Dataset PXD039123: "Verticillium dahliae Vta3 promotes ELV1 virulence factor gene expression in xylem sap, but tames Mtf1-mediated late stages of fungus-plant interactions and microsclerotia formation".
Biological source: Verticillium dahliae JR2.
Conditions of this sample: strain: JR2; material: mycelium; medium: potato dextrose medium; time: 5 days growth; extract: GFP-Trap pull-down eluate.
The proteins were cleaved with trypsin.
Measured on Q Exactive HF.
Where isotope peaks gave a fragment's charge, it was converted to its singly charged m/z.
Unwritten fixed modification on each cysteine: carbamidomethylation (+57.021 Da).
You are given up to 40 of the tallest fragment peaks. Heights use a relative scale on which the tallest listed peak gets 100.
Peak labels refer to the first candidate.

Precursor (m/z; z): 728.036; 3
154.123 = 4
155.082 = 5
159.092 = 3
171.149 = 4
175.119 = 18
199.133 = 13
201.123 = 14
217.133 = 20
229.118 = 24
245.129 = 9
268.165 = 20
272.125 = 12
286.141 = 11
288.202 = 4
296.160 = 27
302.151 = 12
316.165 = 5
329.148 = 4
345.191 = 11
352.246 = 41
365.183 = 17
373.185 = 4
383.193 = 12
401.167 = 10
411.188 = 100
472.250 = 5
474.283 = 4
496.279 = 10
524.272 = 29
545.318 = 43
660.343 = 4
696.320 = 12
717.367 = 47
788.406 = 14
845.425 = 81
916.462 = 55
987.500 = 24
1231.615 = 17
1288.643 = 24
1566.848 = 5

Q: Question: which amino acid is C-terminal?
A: Residue: arginine (R).

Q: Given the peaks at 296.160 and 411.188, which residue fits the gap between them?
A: Observed 115.028, residue mass 115.027, matched to aspartate (D).

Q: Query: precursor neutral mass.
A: Mass (neutral) 2181.086 Da, computed as (m/z − 1.00728) × 3.

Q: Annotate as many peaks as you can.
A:
y1: 175.119
y2: 288.202
y3: 474.283
y4: 545.318
y5: 660.343
y6: 717.367
y7: 788.406
y8: 845.425
y9: 916.462
y10: 987.500
y12: 1231.615
y13: 1288.643
b3: 296.160
b4: 411.188
b5: 524.272
b7: 696.320
a2: 155.082
a3: 268.165
a4: 383.193
a5: 496.279
int(ID-CO): 201.123
int(PF-CO): 217.133
int(ID): 229.118
int(PF): 245.129
int(GDV): 272.125
int(DLG): 286.141
int(GPF): 302.151
int(PFA): 316.165
int(GPFA): 373.185
int(DLGD): 401.167
immonium W: 159.092

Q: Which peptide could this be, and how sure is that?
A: [Gln->pyro-Glu]-QAIDLGDVVGPFAAGAGDAWLR (0.99)

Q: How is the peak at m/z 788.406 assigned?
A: The peak at m/z 788.406 is y7: the last 7 residues (AGDAWLR), charge 1+.

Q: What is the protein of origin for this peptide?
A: CN hydrolase domain-containing protein (BJF96_g3938, A0AA44WK02), residues 82 to 103; the same sequence is also encoded elsewhere (other genes: 1).

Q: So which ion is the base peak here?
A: Identity of m/z 411.188: b4 - the first 4 residues (QAID), charge 1+.